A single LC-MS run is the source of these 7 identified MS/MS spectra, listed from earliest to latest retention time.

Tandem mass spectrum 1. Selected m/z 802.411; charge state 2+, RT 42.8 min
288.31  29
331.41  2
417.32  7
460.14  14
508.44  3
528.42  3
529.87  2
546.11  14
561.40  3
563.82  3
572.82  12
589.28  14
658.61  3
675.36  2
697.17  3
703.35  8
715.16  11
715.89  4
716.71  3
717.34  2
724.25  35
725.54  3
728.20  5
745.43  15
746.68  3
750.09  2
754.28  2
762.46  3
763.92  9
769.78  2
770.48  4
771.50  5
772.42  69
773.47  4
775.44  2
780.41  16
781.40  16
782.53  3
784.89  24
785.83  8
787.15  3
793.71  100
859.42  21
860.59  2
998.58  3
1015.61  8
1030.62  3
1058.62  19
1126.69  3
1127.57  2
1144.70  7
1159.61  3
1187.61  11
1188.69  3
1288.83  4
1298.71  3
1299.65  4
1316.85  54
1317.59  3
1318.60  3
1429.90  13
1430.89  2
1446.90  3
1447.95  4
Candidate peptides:
1) (+229.16)-TEERPSEEELR - 99%
Calculated monoisotopic mass: 1602.8052 Da | Matched intensity: 58% | Order not fixed by the main ion series: none
Labelled peaks:
288.31  29 [y2]
331.41  2 [b1]
417.32  7 [y3]
460.14  14 [b2]
508.44  3 [y8++]
528.42  3 [y4-H2O]
529.87  2 [?]
546.11  14 [y4]
561.40  3 [a3]
563.82  3 [?]
572.82  12 [y9++]
589.28  14 [b3]
658.61  3 [?]
675.36  2 [y5]
697.17  3 [?]
703.35  8 [?]
715.16  11 [?]
715.89  4 [?]
716.71  3 [?]
717.34  2 [?]
724.25  35 [?]
725.54  3 [?]
728.20  5 [?]
745.43  15 [b4]
746.68  3 [?]
750.09  2 [?]
754.28  2 [?]
762.46  3 [y6]
763.92  9 [?]
769.78  2 [?]
770.48  4 [?]
771.50  5 [?]
772.42  69 [?]
773.47  4 [?]
775.44  2 [?]
780.41  16 [?]
781.40  16 [?]
782.53  3 [?]
784.89  24 [?]
785.83  8 [?]
787.15  3 [?]
793.71  100 [precursor-H2O++]
859.42  21 [y7]
860.59  2 [y7 isotope]
998.58  3 [y8-NH3]
1015.61  8 [y8]
1030.62  3 [a7]
1058.62  19 [b7]
1126.69  3 [y9-H2O]
1127.57  2 [?]
1144.70  7 [y9]
1159.61  3 [a8]
1187.61  11 [b8]
1188.69  3 [b8 isotope]
1288.83  4 [?]
1298.71  3 [b9-H2O]
1299.65  4 [b9-NH3]
1316.85  54 [b9]
1317.59  3 [?]
1318.60  3 [?]
1429.90  13 [b10]
1430.89  2 [b10 isotope]
1446.90  3 [?]
1447.95  4 [?]

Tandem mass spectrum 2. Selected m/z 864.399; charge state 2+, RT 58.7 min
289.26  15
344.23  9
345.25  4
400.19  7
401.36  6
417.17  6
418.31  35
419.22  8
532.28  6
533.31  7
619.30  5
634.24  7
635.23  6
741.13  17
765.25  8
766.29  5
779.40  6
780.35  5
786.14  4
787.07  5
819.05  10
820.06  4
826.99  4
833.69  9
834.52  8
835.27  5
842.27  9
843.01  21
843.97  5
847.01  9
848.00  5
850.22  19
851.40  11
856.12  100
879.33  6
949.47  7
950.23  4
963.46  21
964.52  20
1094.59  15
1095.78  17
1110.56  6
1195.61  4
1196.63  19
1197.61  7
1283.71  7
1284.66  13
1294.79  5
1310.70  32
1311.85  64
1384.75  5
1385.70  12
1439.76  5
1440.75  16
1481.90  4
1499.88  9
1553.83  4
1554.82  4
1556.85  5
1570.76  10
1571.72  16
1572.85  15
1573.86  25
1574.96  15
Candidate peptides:
1) (+229.16)-NTSSC(+57.02)ALMTDENR - 99%
Calculated monoisotopic mass: 1726.7817 Da | Matched intensity: 30% | Protein's organism: Paratrimastix pyriformis | Order not fixed by the main ion series: A6-L7
Labelled peaks:
289.26  15 [y2]
344.23  9 [b1]
345.25  4 [?]
400.19  7 [y3-H2O]
401.36  6 [?]
417.17  6 [?]
418.31  35 [y3]
419.22  8 [y3 isotope]
532.28  6 [b3]
533.31  7 [y4]
619.30  5 [b4]
634.24  7 [y5]
635.23  6 [?]
741.13  17 [?]
765.25  8 [?]
766.29  5 [?]
779.40  6 [b5]
780.35  5 [?]
786.14  4 [?]
787.07  5 [?]
819.05  10 [?]
820.06  4 [?]
826.99  4 [?]
833.69  9 [?]
834.52  8 [?]
835.27  5 [?]
842.27  9 [?]
843.01  21 [?]
843.97  5 [?]
847.01  9 [?]
848.00  5 [?]
850.22  19 [?]
851.40  11 [?]
856.12  100 [?]
879.33  6 [?]
949.47  7 [y8]
950.23  4 [?]
963.46  21 [b7]
964.52  20 [?]
1094.59  15 [b8]
1095.78  17 [?]
1110.56  6 [?]
1195.61  4 [b9]
1196.63  19 [y10]
1197.61  7 [y10 isotope]
1283.71  7 [y11]
1284.66  13 [?]
1294.79  5 [?]
1310.70  32 [b10]
1311.85  64 [?]
1384.75  5 [y12]
1385.70  12 [?]
1439.76  5 [b11]
1440.75  16 [?]
1481.90  4 [?]
1499.88  9 [?]
1553.83  4 [b12]
1554.82  4 [b12 isotope]
1556.85  5 [?]
1570.76  10 [?]
1571.72  16 [?]
1572.85  15 [?]
1573.86  25 [?]
1574.96  15 [?]

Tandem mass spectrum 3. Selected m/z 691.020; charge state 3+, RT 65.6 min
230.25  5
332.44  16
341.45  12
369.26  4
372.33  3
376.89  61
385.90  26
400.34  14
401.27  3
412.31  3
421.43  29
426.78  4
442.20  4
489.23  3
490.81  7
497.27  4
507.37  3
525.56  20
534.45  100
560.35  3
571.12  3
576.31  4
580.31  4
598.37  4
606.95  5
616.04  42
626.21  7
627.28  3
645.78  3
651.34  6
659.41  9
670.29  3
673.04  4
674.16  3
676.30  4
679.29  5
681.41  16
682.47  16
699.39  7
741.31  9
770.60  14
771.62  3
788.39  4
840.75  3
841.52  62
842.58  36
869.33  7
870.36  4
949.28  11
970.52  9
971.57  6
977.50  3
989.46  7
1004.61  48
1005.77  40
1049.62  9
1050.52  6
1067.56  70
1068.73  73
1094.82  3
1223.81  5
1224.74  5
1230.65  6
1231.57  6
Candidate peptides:
1) (+229.16)-GIPTTAAYPTQDEQGHR - 99%
Calculated monoisotopic mass: 2070.0333 Da | Matched intensity: 63% | Protein's organism: Paratrimastix pyriformis | Order not fixed by the main ion series: G1-I2, P3-T4, T10-Q11, D12-E13, G15-H16
Labelled peaks:
230.25  5 [?]
332.44  16 [?]
341.45  12 [?]
369.26  4 [y3]
372.33  3 [a2]
376.89  61 [?]
385.90  26 [b6++]
400.34  14 [b2]
401.27  3 [b2 isotope]
412.31  3 [?]
421.43  29 [b7++]
426.78  4 [?]
442.20  4 [?]
489.23  3 [?]
490.81  7 [?]
497.27  4 [y4]
507.37  3 [?]
525.56  20 [y9-H2O++ or y14+++]
534.45  100 [y9++]
560.35  3 [?]
571.12  3 [?]
576.31  4 [?]
580.31  4 [?]
598.37  4 [b4]
606.95  5 [?]
616.04  42 [y10++]
626.21  7 [?]
627.28  3 [?]
645.78  3 [?]
651.34  6 [y11++]
659.41  9 [?]
670.29  3 [?]
673.04  4 [?]
674.16  3 [?]
676.30  4 [?]
679.29  5 [?]
681.41  16 [b5-H2O]
682.47  16 [b5-NH3]
699.39  7 [b5]
741.31  9 [y6]
770.60  14 [b6]
771.62  3 [b6 isotope]
788.39  4 [?]
840.75  3 [?]
841.52  62 [b7]
842.58  36 [b7 isotope]
869.33  7 [?]
870.36  4 [?]
949.28  11 [b16++]
970.52  9 [y8]
971.57  6 [y8 isotope]
977.50  3 [?]
989.46  7 [?]
1004.61  48 [b8]
1005.77  40 [?]
1049.62  9 [y9-H2O]
1050.52  6 [?]
1067.56  70 [y9]
1068.73  73 [?]
1094.82  3 [?]
1223.81  5 [?]
1224.74  5 [?]
1230.65  6 [y10]
1231.57  6 [y10 isotope]

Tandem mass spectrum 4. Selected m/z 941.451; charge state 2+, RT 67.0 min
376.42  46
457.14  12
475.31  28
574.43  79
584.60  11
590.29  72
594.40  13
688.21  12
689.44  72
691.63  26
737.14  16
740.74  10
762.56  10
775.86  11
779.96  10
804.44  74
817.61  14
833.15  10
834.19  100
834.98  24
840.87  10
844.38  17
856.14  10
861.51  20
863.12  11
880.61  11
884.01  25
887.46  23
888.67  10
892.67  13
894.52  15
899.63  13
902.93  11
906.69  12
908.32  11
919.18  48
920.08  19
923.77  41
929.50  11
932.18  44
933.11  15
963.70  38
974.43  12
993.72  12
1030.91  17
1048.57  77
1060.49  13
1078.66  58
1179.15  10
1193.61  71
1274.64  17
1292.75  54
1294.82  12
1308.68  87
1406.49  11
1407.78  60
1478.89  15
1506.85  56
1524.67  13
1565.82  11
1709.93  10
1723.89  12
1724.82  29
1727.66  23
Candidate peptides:
1) (+229.16)-SSADEDEDDDVVK(+229.16) - 99%
Calculated monoisotopic mass: 1880.8893 Da | Matched intensity: 55% | Protein's organism: Paratrimastix pyriformis | Order not fixed by the main ion series: E5-D6
Labelled peaks:
376.42  46 [y1 or a2]
457.14  12 [?]
475.31  28 [b3 or y2]
574.43  79 [y3]
584.60  11 [?]
590.29  72 [b4]
594.40  13 [?]
688.21  12 [?]
689.44  72 [y4]
691.63  26 [?]
737.14  16 [?]
740.74  10 [?]
762.56  10 [?]
775.86  11 [?]
779.96  10 [?]
804.44  74 [y5]
817.61  14 [?]
833.15  10 [?]
834.19  100 [?]
834.98  24 [?]
840.87  10 [?]
844.38  17 [?]
856.14  10 [?]
861.51  20 [?]
863.12  11 [?]
880.61  11 [?]
884.01  25 [?]
887.46  23 [?]
888.67  10 [?]
892.67  13 [?]
894.52  15 [?]
899.63  13 [?]
902.93  11 [?]
906.69  12 [?]
908.32  11 [?]
919.18  48 [?]
920.08  19 [?]
923.77  41 [?]
929.50  11 [?]
932.18  44 [precursor-H2O++]
933.11  15 [?]
963.70  38 [b7]
974.43  12 [?]
993.72  12 [?]
1030.91  17 [?]
1048.57  77 [y7]
1060.49  13 [b8-H2O]
1078.66  58 [b8]
1179.15  10 [?]
1193.61  71 [b9]
1274.64  17 [y9-H2O]
1292.75  54 [y9]
1294.82  12 [?]
1308.68  87 [b10]
1406.49  11 [?]
1407.78  60 [y10]
1478.89  15 [y11]
1506.85  56 [b12]
1524.67  13 [?]
1565.82  11 [y12]
1709.93  10 [?]
1723.89  12 [?]
1724.82  29 [?]
1727.66  23 [?]

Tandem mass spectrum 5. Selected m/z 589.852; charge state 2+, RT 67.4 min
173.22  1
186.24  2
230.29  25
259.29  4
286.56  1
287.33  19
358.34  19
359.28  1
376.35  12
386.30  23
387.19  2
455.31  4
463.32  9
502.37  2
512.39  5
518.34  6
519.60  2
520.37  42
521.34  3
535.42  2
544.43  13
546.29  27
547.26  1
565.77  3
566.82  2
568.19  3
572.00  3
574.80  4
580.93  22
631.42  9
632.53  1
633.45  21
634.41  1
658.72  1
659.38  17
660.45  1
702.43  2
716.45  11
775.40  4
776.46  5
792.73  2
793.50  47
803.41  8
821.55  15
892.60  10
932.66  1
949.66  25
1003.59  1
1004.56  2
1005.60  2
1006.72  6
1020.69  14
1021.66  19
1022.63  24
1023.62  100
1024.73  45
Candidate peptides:
1) (+229.16)-GVC(+57.02)LGSK(+229.16) - 99%
Calculated monoisotopic mass: 1177.6895 Da | Matched intensity: 49% | Protein's organism: Paratrimastix pyriformis | Order not fixed by the main ion series: none
Labelled peaks:
173.22  1 [?]
186.24  2 [?]
230.29  25 [?]
259.29  4 [a1]
286.56  1 [?]
287.33  19 [b1]
358.34  19 [a2 or y1-H2O]
359.28  1 [?]
376.35  12 [y1]
386.30  23 [b2]
387.19  2 [b2 isotope]
455.31  4 [?]
463.32  9 [y2]
502.37  2 [?]
512.39  5 [?]
518.34  6 [a3]
519.60  2 [?]
520.37  42 [y3]
521.34  3 [y3 isotope]
535.42  2 [?]
544.43  13 [?]
546.29  27 [b3]
547.26  1 [b3 isotope]
565.77  3 [?]
566.82  2 [?]
568.19  3 [?]
572.00  3 [?]
574.80  4 [?]
580.93  22 [precursor-H2O++]
631.42  9 [a4]
632.53  1 [?]
633.45  21 [y4]
634.41  1 [y4 isotope]
658.72  1 [?]
659.38  17 [b4]
660.45  1 [b4 isotope]
702.43  2 [?]
716.45  11 [b5]
775.40  4 [?]
776.46  5 [y5-NH3]
792.73  2 [?]
793.50  47 [y5]
803.41  8 [b6]
821.55  15 [?]
892.60  10 [y6]
932.66  1 [?]
949.66  25 [?]
1003.59  1 [?]
1004.56  2 [?]
1005.60  2 [?]
1006.72  6 [?]
1020.69  14 [?]
1021.66  19 [?]
1022.63  24 [?]
1023.62  100 [?]
1024.73  45 [?]

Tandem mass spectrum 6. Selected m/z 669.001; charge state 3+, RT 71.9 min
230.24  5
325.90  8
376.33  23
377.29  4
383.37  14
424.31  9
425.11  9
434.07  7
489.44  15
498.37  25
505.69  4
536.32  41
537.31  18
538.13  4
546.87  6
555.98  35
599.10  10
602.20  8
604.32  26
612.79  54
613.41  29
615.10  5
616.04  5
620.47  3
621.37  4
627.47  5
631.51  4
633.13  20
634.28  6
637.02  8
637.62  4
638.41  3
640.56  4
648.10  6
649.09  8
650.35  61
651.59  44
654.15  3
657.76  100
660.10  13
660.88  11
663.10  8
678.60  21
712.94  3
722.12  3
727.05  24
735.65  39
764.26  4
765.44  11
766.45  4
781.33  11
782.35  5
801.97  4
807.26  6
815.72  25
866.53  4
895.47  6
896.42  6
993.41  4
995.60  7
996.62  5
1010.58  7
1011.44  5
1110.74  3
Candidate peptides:
1) (+229.16)-GHLLDTEDNMNC(+57.02)K(+229.16) - 99%
Calculated monoisotopic mass: 2003.9810 Da | Matched intensity: 51% | Protein's organism: Paratrimastix pyriformis | Order not fixed by the main ion series: G1-H2, L3-D5
Labelled peaks:
230.24  5 [?]
325.90  8 [b4++ or y3++]
376.33  23 [y1]
377.29  4 [y1 isotope]
383.37  14 [b5++]
424.31  9 [b2]
425.11  9 [?]
434.07  7 [?]
489.44  15 [b7-H2O++]
498.37  25 [b7++]
505.69  4 [y6++]
536.32  41 [y2]
537.31  18 [?]
538.13  4 [?]
546.87  6 [?]
555.98  35 [b8++]
599.10  10 [?]
602.20  8 [?]
604.32  26 [?]
612.79  54 [b9++]
613.41  29 [?]
615.10  5 [?]
616.04  5 [?]
620.47  3 [?]
621.37  4 [?]
627.47  5 [?]
631.51  4 [?]
633.13  20 [?]
634.28  6 [?]
637.02  8 [?]
637.62  4 [?]
638.41  3 [?]
640.56  4 [?]
648.10  6 [?]
649.09  8 [?]
650.35  61 [y3]
651.59  44 [?]
654.15  3 [?]
657.76  100 [?]
660.10  13 [?]
660.88  11 [?]
663.10  8 [precursor-H2O+++]
678.60  21 [b10++ or y9++]
712.94  3 [?]
722.12  3 [?]
727.05  24 [?]
735.65  39 [b11++]
764.26  4 [?]
765.44  11 [b5]
766.45  4 [b5 isotope]
781.33  11 [y4]
782.35  5 [?]
801.97  4 [?]
807.26  6 [?]
815.72  25 [b12++]
866.53  4 [b6]
895.47  6 [y5]
896.42  6 [?]
993.41  4 [y6-NH3]
995.60  7 [b7]
996.62  5 [b7 isotope]
1010.58  7 [y6]
1011.44  5 [y6 isotope]
1110.74  3 [?]

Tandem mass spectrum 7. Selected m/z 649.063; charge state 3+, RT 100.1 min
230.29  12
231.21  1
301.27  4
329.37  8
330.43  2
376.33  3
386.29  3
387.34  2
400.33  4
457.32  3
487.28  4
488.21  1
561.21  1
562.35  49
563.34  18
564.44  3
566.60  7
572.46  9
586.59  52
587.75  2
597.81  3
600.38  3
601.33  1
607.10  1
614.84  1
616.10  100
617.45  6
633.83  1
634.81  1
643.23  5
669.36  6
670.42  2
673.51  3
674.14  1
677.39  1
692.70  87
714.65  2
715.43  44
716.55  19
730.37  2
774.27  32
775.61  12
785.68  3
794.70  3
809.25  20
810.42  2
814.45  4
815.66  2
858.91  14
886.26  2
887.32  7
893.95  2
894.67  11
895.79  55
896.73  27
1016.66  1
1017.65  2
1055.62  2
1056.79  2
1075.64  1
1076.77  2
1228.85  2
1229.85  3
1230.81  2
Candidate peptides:
1) (+229.16)-VASIDVK(+229.16)PDWK(+229.16) - 99%
Calculated monoisotopic mass: 1944.1653 Da | Matched intensity: 70% | Protein's organism: Paratrimastix pyriformis | Order not fixed by the main ion series: P8-D9
Labelled peaks:
230.29  12 [?]
231.21  1 [?]
301.27  4 [a1]
329.37  8 [b1]
330.43  2 [?]
376.33  3 [y1]
386.29  3 [?]
387.34  2 [?]
400.33  4 [b2]
457.32  3 [?]
487.28  4 [b3]
488.21  1 [b3 isotope]
561.21  1 [?]
562.35  49 [y2]
563.34  18 [y2 isotope]
564.44  3 [?]
566.60  7 [y5++]
572.46  9 [a4]
586.59  52 [b7++]
587.75  2 [?]
597.81  3 [?]
600.38  3 [b4]
601.33  1 [b4 isotope]
607.10  1 [?]
614.84  1 [?]
616.10  100 [y6++]
617.45  6 [?]
633.83  1 [?]
634.81  1 [?]
643.23  5 [precursor-H2O+++]
669.36  6 [?]
670.42  2 [?]
673.51  3 [y7++]
674.14  1 [?]
677.39  1 [?]
692.70  87 [b9++]
714.65  2 [?]
715.43  44 [b5]
716.55  19 [b5 isotope]
730.37  2 [?]
774.27  32 [y4]
775.61  12 [?]
785.68  3 [b10++]
794.70  3 [?]
809.25  20 [y10++]
810.42  2 [?]
814.45  4 [b6]
815.66  2 [?]
858.91  14 [?]
886.26  2 [?]
887.32  7 [?]
893.95  2 [?]
894.67  11 [?]
895.79  55 [?]
896.73  27 [?]
1016.66  1 [?]
1017.65  2 [?]
1055.62  2 [?]
1056.79  2 [?]
1075.64  1 [?]
1076.77  2 [?]
1228.85  2 [?]
1229.85  3 [?]
1230.81  2 [?]

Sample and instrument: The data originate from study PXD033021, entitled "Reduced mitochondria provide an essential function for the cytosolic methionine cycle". The sample was taken from Paratrimastix pyriformis. Sample conditions: material: cells; tmt channels: differential centrifugation subcellular fractions (LOPIT). Protease used: trypsin. Fragment spectra were generated by CID and measured on Orbitrap Fusion. Fragment tolerance: 0.5 m/z.